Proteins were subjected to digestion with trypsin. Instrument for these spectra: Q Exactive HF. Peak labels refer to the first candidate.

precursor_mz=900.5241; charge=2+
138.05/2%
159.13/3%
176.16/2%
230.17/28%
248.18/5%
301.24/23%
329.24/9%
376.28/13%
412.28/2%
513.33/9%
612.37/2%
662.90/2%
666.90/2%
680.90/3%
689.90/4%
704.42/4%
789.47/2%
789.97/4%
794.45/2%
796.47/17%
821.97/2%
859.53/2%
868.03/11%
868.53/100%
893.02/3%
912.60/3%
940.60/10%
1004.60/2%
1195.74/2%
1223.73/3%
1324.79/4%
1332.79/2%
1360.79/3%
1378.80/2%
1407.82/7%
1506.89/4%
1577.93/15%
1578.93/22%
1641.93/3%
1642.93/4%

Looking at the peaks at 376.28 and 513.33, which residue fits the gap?
That is a gap of 137.05, so it matches histidine (H) (residue mass 137.06).

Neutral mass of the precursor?
M = (m/z − 1.00728) × 2 = 1799.034 Da.

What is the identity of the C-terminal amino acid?
Lysine [K].

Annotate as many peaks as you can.
230.17 intact tag; 301.24 a1; 329.24 b1; 376.28 y1; 412.28 b2-64; 513.33 y2; 662.90 y8^2+; 796.47 y4; 868.53 parent-64^2+; 940.60 b6-64; 1004.60 b6; 1223.73 b8-64; 1324.79 y8; 1360.79 b9-64; 1407.82 y9-64

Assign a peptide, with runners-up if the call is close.
(tmt)-VM(ox)GGGK(tmt)PWHK(tmt), 0.99

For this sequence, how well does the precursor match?
The error is -8.2 ppm, given a calculated m/z of 900.5315.

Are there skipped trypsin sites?
Count: 0.

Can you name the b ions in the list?
b1 and b6.